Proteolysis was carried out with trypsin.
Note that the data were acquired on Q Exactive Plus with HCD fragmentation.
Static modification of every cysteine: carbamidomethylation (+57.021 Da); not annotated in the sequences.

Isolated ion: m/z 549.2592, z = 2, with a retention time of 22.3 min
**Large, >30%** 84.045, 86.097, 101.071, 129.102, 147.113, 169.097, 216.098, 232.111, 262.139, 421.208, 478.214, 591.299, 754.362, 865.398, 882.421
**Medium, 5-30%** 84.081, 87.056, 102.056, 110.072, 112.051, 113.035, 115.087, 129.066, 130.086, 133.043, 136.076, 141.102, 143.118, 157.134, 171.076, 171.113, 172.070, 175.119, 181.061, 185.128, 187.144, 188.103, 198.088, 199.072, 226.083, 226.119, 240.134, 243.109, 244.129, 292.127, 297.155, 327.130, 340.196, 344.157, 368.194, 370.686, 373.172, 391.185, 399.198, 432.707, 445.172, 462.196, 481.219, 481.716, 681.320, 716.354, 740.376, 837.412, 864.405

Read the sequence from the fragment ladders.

With a charge of 2+, the precursor at m/z 549.2592 amounts to 1096.504 Da as a neutral molecule.

y ions in order from the C-terminus, measured from water plus a proton (19.018):
y1 147.113: +128.095 = K
y2 262.139: +115.026 = D
y3 391.185: +129.046 = E
y4 478.214: +87.029 = S
y5 591.299: +113.085 = L/I
y6 754.362: +163.063 = Y
y7 882.421: +128.059 = Q
From: last y ion; to: whole peptide (MH+); difference: 215.09 = possibly N + T, or Q + S

b series, reading in from the N-terminus, initial value a proton (1.007):
b2 216.098: +215.091 = possibly N + T, or Q + S
b3 344.157: +128.059 = Q

What the steps support is (215.091 Da)QYLSEDK; they leave the rest open. L is written for L/I.

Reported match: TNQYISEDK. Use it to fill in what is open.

TN weighs 215.091, for the gap of 215.091.
The whole peptide comes to 1096.504 Da, against 1096.504 measured.

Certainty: 99%
Annotation: [(147.11, "y1 +K"), (262.14, "y2 +D"), (391.19, "y3 +E"), (478.21, "y4 +S"), (591.30, "y5 +I"), (754.36, "y6 +Y"), (882.42, "y7 +Q"), (216.10, "b2 +TN"), (344.16, "b3 +Q"), (129.10, "y1-H2O"), (130.09, "y1-NH3"), (244.13, "y2-H2O"), (373.17, "y3-H2O"), (864.41, "y7-H2O"), (865.40, "y7-NH3"), (432.71, "y7-H2O(2+)"), (198.09, "b2-H2O"), (199.07, "b2-NH3"), (327.13, "b3-NH3"), (188.10, "a2"), (243.11, "internal NQ"), (292.13, "internal QY"), (84.05, "immonium E-H2O"), (84.08, "immonium K-NH3"), (86.10, "immonium L/I"), (87.06, "immonium N"), (101.07, "immonium Q"), (102.06, "immonium E"), (136.08, "immonium Y")]